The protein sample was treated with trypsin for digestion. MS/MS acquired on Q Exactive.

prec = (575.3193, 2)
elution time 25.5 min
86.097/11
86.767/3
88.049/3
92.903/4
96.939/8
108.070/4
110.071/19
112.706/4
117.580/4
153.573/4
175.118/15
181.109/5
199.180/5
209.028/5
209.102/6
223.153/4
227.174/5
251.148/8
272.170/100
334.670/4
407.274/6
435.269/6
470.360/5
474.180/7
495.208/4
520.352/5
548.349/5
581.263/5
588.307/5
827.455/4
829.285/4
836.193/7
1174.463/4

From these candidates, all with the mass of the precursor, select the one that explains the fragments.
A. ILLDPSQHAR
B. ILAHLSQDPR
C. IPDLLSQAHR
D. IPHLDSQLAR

Answer: B, ILAHLSQDPR.

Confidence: 99%
Fragment ions:
immonium L/I 86.097
immonium H 110.071
y(1) 175.118
int(AH-CO) 181.109
a(2) 199.180
int(AH) 209.102
int(HL-CO) 223.153
b(2) 227.174
int(HL) 251.148
y(2) 272.170
a(4) 407.274
b(4) 435.269
b(5) 548.349